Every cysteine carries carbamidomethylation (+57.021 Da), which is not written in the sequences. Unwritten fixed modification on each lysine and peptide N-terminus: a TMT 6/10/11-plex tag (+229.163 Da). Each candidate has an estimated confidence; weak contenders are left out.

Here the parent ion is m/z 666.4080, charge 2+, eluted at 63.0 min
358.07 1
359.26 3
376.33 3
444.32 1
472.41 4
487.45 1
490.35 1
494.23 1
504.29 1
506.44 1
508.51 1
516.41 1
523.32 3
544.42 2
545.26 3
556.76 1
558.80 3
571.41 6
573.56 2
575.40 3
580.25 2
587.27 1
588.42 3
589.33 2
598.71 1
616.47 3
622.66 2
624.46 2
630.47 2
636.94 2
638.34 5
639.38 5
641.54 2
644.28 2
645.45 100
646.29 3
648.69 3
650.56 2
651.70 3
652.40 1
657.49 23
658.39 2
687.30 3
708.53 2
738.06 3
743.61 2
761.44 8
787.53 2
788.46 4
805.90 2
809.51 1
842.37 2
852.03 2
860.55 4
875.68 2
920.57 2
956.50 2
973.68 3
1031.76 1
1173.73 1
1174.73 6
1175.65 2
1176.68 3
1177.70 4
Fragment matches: 376.33 = y1+, 523.32 = y2+, 624.46 = y3+, 761.44 = y4+, 860.55 = y5+, 973.68 = y6+, 472.41 = b2+, 571.41 = b3+, 708.53 = b4+, 956.50 = b6+, 657.49 = p-H2O++
Candidate sequences:
1. EIVHTFK: 0.99
Mods: only the fixed ones | Molecular formula: C57[13C]8H104N12[15N]2O15 | Calculated mass: 1330.8015 Da | Precursor mass error: -0.0 ppm | Intensity explained: 22% | Bond coverage: 6 of 6 | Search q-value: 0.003 | Species: Homo sapiens | Measured neutral mass: 1330.801 Da | Order not fixed by the main ion series: none

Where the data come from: Sampled organism(s): Homo sapiens. The digestion used trypsin. Instrument used: Orbitrap Fusion Lumos. Fragmentation used: CID. Fragment m/z values are accurate only to about 0.5.